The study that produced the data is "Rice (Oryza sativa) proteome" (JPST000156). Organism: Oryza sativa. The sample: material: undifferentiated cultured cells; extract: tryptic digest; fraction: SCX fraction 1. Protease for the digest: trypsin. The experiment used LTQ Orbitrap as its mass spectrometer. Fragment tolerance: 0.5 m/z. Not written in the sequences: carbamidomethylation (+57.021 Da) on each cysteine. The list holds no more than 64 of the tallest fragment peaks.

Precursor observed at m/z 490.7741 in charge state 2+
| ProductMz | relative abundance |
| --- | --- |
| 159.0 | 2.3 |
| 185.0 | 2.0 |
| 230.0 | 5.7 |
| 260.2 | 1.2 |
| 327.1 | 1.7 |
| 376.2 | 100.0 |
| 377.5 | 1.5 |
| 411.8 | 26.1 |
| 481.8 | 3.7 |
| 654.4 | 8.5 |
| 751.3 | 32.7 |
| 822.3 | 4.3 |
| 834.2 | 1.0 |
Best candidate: SAAPPAPEIK
Est. probability: 99%
PTMs: none
Elemental formula: C44H73N11O14
Precursor mass error: -0.2 ppm
Explained intensity: 98%
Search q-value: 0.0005
Precursor neutral mass: 979.534 Da
Residues whose order the peaks leave open: S1-A2, P5-E8, I9-K10
Assignments: 376.2 = y7++ | 751.3 = y7+ | 411.8 = y8++ | 654.4 = y6+ | 230.0 = b3+ | 822.3 = y8+ | 481.8 = parent-H2O++ | 159.0 = b2+ | 327.1 = b4+ | 260.2 = y2+